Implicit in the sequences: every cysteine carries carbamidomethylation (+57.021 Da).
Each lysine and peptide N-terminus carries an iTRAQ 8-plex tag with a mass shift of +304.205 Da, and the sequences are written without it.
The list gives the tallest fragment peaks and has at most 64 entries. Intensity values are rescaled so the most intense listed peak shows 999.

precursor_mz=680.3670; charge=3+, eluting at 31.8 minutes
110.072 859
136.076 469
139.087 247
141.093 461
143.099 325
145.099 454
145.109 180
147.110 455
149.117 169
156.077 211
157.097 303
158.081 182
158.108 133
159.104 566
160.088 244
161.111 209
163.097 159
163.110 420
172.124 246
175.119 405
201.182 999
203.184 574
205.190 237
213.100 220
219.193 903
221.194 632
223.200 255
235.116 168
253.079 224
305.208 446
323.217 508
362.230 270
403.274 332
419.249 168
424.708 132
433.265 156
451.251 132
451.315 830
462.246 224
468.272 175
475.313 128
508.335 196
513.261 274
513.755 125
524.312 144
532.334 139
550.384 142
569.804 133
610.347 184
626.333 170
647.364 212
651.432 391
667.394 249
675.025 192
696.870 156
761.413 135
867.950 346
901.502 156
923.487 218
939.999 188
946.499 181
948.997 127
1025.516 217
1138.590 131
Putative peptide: GAVDGGIEIPHSEK with a sodium ion in place of a proton (+21.982 Da) (unlocalised) (strong, 90%)
From protein: Large ribosomal subunit protein uL18 (C7M84_023450, A0A3R7MQM8)
Position in protein: 165-178
Protein's organism: Penaeus vannamei
Marked peaks:
110.07,H immonium
451.32,y1
362.23,b1
667.39,y3
1025.52,b8
647.36,b4
433.27,b2
696.87,y10^2+
901.50,y5
532.33,b3
761.41,b6
451.25,y5^2+
1138.59,b9

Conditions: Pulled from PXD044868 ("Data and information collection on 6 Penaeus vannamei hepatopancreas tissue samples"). Organism(s): Penaeus vannamei. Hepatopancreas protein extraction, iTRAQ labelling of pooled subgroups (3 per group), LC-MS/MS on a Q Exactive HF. The sample: material: hepatopancreas; treatment: white spot syndrome virus infection; time: 12 h post infection. Protein digestion was performed with trypsin. Data were collected on Q Exactive HF.